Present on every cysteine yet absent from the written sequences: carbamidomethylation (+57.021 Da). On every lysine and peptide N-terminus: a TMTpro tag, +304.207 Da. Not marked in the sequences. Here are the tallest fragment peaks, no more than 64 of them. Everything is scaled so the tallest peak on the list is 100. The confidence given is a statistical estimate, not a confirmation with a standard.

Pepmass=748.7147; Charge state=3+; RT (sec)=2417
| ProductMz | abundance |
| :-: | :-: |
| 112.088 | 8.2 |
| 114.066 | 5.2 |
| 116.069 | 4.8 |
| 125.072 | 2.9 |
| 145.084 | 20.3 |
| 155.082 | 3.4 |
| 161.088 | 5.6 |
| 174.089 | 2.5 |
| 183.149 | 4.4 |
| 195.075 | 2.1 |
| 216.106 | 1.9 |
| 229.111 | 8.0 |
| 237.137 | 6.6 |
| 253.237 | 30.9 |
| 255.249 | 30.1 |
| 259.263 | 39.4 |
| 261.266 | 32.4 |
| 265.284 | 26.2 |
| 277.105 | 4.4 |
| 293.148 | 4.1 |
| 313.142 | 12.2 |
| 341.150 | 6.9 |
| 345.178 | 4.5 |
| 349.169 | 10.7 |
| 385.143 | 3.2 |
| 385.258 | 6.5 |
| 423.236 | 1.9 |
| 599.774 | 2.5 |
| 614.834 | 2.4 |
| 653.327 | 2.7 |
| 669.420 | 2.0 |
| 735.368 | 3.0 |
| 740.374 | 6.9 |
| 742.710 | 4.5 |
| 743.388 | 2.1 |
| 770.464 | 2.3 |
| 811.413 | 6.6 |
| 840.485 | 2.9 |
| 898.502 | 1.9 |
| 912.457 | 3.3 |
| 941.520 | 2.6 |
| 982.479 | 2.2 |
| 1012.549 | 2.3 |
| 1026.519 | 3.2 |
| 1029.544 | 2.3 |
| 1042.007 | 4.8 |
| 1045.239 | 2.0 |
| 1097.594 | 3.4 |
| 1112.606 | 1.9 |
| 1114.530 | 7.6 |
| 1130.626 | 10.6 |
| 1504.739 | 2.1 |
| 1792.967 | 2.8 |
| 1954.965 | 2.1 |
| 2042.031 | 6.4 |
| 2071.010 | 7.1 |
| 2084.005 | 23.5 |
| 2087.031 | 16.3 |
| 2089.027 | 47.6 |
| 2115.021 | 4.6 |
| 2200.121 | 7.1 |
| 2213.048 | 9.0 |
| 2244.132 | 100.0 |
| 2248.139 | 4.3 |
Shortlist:
* SSSSSATSDTATSTQRPLR, 0.90
Mods: only the fixed ones; Mass error: -4.1 ppm; Backbone bonds with an ion: 7 of 18; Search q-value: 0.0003; Neutral mass: 2243.122 Da; Order not fixed by the main ion series: S1-S5, S8-D9, T10-S13, Q15-R16, P17-R19
Annotated peaks: 2244.13 is parent+; 1130.63 is y10+; 112.09 is imm(R-NH3); 1114.53 is b9+; 740.37 is b5+; 811.41 is b6+; 385.26 is y3+; 742.71 is parent-H2O+++; 912.46 is b7+; 1026.52 is b18-H2O++; 840.49 is y7-NH3+; 941.52 is y8-NH3+; 770.46 is y6+; 1012.55 is y9-NH3+; 669.42 is y5+; 1112.61 is y10-H2O+

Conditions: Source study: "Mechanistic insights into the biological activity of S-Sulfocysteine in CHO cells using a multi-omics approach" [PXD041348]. This one is from Cricetulus griseus. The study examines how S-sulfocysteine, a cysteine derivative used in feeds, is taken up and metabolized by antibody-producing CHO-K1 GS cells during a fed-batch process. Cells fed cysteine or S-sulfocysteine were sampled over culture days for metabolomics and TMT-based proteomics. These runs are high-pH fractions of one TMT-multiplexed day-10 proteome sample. Sample details: run type: fraction series; strain: CHO-K1 GS; material: cells; extract: tryptic peptides, high pH reversed-phase fraction; fraction: fraction 3. The proteins had been digested by trypsin. What were the spectra measured on? timsTOF Pro.